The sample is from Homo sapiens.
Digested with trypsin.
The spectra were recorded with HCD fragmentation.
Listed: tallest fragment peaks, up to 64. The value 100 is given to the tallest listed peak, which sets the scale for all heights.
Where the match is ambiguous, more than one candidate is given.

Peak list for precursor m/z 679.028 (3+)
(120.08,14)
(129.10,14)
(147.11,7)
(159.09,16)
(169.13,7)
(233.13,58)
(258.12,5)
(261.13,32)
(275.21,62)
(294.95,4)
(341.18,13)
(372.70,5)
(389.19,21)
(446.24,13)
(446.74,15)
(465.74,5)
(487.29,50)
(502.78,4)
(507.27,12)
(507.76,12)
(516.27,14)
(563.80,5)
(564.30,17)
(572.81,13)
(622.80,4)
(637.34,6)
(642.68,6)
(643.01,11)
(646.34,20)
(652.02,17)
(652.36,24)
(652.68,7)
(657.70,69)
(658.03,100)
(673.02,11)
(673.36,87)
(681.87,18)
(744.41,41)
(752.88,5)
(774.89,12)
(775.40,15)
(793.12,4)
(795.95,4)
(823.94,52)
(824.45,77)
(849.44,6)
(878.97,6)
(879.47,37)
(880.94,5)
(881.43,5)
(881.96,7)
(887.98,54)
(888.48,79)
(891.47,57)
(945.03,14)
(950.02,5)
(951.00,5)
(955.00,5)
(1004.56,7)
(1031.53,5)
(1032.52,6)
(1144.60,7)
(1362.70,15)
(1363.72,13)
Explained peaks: y1 +K = 147.11, y2 +K = 275.21, y4 +PD = 487.29, y5 +W = 673.36, y6 +A = 744.41, y6++ = 372.70, y7 +F = 891.47, y7++ = 446.24, y8 +L = 1004.56, y8++ = 502.78, y14++ = 823.94, y15++ +Q = 887.98, b2 +M(+15.99)L = 261.13, b3 +Q = 389.19, b8++ = 465.74, b9 +T = 1031.53, b9++ = 516.27, b10 +L = 1144.60, b10++ = 572.81, b11++ +F = 646.34, b12 +A = 1362.70, b12++ = 681.87, b13++ +W = 774.89, b15++ +PD = 880.94, y1-H2O = 129.10, y15-H2O++ = 878.97, y15-NH3++ = 879.47, b9-H2O++ = 507.27, b9-NH3++ = 507.76, b10-H2O++ = 563.80, b10-NH3++ = 564.30, b11-H2O++ = 637.34, a2 = 233.13, prec-CH4SO+++ = 657.70, prec-H2O+++ = 673.02, internal-AW = 258.12, internal-PDK = 341.18, imm. F = 120.08, imm. W = 159.09, y7++ M+1 = 446.74, prec-CH4SO+++ M+1 = 658.03, b13++ M+1 = 775.40, y14++ M+1 = 824.45, y15++ M+1 = 888.48
Candidate sequences: {"M(+15.99)LQGNLKETLFAWPDKK": 0.99}
Modifications: oxidation on M1; Chemical formula: C93H147N23O26S; Matched intensity: 88%; Organism: Homo sapiens